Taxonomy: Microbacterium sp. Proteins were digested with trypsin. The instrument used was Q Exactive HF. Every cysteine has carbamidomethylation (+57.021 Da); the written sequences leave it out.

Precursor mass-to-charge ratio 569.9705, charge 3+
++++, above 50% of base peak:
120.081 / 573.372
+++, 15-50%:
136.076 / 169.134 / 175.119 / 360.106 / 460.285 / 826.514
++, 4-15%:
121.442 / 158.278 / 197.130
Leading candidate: VYDDEIFGPVLSVVR
Estimated probability: 0.90
Molecular formula: C79H122N18O24
Theoretical neutral mass: 1706.8879 Da
Precursor mass error: +1.0 ppm
Bond coverage: 4 of 14
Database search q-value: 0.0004
Neutral mass: 1706.890 Da
Stretches of unproven order: V1-F7, G8-V10, S12-V14
Fragment matches:
120.081: imm. F
136.076: imm. Y
169.134: internal PV-28
175.119: y1
197.130: internal PV
360.106: internal DDE
460.285: y4
573.372: y5
826.514: y8